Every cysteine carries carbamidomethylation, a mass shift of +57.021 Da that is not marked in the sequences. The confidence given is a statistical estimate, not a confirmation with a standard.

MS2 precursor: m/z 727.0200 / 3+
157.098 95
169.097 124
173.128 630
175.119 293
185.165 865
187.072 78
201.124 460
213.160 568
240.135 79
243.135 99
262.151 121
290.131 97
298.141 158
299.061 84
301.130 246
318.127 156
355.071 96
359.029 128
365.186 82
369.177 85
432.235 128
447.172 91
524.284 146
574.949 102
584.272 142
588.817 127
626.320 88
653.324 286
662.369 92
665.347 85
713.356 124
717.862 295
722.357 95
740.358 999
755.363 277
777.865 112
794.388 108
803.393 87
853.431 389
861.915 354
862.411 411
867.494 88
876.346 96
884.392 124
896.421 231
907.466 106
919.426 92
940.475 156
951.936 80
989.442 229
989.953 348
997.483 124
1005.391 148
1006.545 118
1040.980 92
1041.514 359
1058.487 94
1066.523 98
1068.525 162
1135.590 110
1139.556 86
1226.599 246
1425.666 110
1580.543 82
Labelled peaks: 175.119 = y1+ +R, 432.235 = y3+ +AW, 626.320 = y5+ +GH, 755.363 = y6+ +E, 884.392 = y7+ +E, 997.483 = y8+ +L, 1068.525 = y9+ +A, 1139.556 = y10+ +A, 1226.599 = y11+ +S, 1425.666 = y13+ +AQ, 713.356 = y13++, 777.865 = y14++ +E, 861.915 = y16++ +PA, 919.426 = y17++ +N(+0.98), 213.160 = b2+ +VI, 369.177 = y6-H2O++, 185.165 = a2+, 298.141 = int PAE, 584.272 = int PAEAQS, 862.411 = y16++ isotope
Ranked matches:
1. VIEN(+0.98)PAEAQSAALEEGHAWR, 98%
Elemental formula: C94H143N27O33
Monoisotopic mass: 2178.0342 Da
Intensity explained: 37%
Species: Homo sapiens
Observed mass: 2178.038 Da
Order not shown by the fragments: V1-I2, P5-A6, A8-Q9, G16-H17, A18-W19

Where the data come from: Source species: Homo sapiens. Recorded for this sample: strain: K562; material: cultured cells; fraction: SCX fraction 3; method: Q Exactive, label-free. Cleaved with trypsin. Fragmentation by HCD.